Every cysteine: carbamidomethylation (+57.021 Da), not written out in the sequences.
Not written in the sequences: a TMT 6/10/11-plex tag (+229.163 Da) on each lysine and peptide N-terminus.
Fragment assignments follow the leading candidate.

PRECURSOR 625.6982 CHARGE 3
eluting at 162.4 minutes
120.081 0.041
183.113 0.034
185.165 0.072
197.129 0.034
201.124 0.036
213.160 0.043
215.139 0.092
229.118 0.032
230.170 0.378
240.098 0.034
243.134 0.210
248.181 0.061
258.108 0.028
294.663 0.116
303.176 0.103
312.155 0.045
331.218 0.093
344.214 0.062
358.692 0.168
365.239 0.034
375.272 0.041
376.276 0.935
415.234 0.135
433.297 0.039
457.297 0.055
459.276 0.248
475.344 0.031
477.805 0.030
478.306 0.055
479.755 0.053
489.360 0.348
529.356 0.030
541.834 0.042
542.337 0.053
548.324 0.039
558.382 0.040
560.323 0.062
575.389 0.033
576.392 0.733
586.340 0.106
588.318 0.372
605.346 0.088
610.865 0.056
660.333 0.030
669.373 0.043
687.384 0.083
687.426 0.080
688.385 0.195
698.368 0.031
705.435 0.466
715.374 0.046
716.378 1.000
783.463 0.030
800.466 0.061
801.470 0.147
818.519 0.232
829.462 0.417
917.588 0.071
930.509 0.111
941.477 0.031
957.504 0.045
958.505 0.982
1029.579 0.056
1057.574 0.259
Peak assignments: 716.378 b4+ | 958.505 b6+ | 376.276 y1+ | 576.392 y3+ | 705.435 y4+ | 829.462 b5+ | 230.170 whole tag | 588.318 b3+ | 489.360 y2+ | 1057.574 b7+ | 459.276 b2+ | 818.519 y5+ | 243.134 internal-LE | 688.385 a4+ | 801.470 a5+ | 930.509 a6+ | 331.218 b1+ | 215.139 internal-LE-CO | 687.426 y4-H2O+ | 185.165 internal-VL-CO | 917.588 y6+ | 344.214 y4-H2O++ | 560.323 a3+ | 1029.579 a7+ | 213.160 internal-VL | 558.382 y3-H2O+ | 201.124 internal-SL | 183.113 internal-SL-H2O | 240.098 internal-QE-H2O | 229.118 internal-EV | 698.368 b4-H2O+ | 941.477 b6-NH3+ | 258.108 internal-QE
Peptide candidates:
#1 TQEQLEVLESLK: firm, 99%
Elemental formula: C77[13C]8H145N17[15N]2O27
Calculated monoisotopic mass: 1874.0766 Da
Error: -2.1 ppm
Intensity explained: 81%
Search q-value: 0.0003
Source protein: Huntingtin-interacting protein 1 (HIP1, O00291)
Residues: 528-539
Protein's organism: Homo sapiens
Residues the ladder does not order: none

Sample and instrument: Species sampled: Homo sapiens. The sample: material: lung tissue; clinical group: never-smoker lung adenocarcinoma without EGFR or ALK alteration; extract: tryptic peptides, high-pH reversed-phase fraction, global proteome; fraction: 12. The peptides come from proteins digested with trypsin. Measured on Q Exactive (HCD).